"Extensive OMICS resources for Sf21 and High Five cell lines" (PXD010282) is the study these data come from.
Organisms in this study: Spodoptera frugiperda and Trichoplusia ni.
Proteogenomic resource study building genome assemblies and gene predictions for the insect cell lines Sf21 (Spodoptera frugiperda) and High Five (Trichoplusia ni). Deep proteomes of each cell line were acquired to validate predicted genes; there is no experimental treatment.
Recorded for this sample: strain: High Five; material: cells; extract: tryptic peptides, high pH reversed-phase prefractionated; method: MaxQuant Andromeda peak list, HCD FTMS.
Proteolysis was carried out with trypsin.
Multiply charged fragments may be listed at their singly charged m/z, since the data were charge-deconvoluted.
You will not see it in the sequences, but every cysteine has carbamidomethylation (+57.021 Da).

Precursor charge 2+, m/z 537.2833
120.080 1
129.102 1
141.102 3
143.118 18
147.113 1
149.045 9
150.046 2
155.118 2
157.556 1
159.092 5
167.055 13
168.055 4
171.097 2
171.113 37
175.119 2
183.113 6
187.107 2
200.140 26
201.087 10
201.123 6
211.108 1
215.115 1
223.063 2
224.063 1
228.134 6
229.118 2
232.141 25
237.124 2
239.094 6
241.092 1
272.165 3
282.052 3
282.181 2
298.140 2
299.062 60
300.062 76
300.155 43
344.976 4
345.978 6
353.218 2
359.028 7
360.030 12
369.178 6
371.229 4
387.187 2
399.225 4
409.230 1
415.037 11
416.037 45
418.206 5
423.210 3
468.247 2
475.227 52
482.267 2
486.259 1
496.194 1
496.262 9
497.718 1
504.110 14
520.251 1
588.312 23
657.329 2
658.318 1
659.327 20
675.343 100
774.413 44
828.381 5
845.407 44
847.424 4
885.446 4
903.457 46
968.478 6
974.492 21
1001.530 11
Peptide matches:
#1 VAEVSIGADGR, 99%
Modifications: none | Elemental formula: C44H76N14O17 | Calculated mass: 1072.5513 Da | Mass error: +0.7 ppm | Matched intensity: 51% | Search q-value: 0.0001 | Measured neutral mass: 1072.552 Da | Residues the ladder does not order: A8-D9
Matched peaks: y7 675.343, y5 475.227, y9 903.457, y8 774.413, b3 300.155, b2 171.113, y2 232.141, y6 588.312, y10 974.492, a2 143.118, internal AE 201.087, internal SI-H2O 183.113, internal SI 201.123, y4 418.206, a4 371.229, y9-H2O 885.446, b4 399.225, a3 272.165, b5-H2O 468.247, internal AEVS 387.187, internal VS 187.107, y1 175.119, y7-H2O 657.329, internal EV 229.118, y7-NH3 658.318, b5 486.259, y2-NH3 215.115, internal EV-H2O 211.108